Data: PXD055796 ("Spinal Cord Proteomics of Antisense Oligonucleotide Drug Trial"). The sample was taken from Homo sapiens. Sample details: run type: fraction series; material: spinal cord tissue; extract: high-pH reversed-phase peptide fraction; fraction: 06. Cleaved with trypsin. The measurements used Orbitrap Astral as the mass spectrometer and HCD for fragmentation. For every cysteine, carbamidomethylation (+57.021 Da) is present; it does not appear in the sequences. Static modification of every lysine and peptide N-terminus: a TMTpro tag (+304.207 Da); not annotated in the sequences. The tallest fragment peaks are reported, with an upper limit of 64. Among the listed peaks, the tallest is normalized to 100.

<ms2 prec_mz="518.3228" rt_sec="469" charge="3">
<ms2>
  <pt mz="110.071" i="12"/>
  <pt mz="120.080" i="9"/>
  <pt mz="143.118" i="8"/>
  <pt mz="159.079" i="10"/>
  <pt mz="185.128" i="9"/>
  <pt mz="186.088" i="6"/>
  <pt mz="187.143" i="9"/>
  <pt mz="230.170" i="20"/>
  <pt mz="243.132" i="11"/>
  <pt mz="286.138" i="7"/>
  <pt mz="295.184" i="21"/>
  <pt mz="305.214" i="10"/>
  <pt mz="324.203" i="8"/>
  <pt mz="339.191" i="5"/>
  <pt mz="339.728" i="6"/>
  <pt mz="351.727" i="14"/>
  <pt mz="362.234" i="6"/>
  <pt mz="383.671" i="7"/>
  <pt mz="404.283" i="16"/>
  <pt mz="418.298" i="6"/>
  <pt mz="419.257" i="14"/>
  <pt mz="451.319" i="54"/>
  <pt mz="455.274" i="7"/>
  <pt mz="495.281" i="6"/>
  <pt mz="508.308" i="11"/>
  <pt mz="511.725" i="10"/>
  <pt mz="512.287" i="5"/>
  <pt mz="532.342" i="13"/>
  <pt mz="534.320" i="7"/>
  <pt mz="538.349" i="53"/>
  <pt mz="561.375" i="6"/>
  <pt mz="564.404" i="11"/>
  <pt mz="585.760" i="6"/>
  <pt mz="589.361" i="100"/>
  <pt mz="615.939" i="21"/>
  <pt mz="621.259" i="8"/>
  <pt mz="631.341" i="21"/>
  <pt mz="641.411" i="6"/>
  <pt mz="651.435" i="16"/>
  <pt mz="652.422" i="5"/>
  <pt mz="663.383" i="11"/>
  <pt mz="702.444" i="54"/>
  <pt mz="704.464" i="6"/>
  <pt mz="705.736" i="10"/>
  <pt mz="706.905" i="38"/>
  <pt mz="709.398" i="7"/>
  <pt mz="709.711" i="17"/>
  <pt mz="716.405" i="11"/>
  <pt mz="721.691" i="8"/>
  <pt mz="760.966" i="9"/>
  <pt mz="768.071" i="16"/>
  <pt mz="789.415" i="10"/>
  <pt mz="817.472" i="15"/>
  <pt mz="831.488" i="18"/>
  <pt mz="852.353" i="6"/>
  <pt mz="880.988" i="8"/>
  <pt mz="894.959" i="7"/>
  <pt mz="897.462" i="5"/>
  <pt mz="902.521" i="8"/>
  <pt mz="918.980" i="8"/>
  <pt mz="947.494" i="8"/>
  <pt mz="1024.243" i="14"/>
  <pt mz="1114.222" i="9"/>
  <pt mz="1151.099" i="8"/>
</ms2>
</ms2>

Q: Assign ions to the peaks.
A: y1 at 451.32, y2 at 538.35, y3 at 651.44, b1 at 419.26, b3 at 589.36, b4 at 702.44, b5 at 831.49, b6 at 902.52, y4-H2O at 704.46, cleaved tag at 305.21

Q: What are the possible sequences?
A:
  NVALEALSK (prob. 99%)

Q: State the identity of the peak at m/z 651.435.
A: The m/z 651.435 peak is y3, meaning the last 3 residues (LSK), charge 1+.

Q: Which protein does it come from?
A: Catenin alpha-3 (CTNNA3, Q9UI47), residues 587 to 595.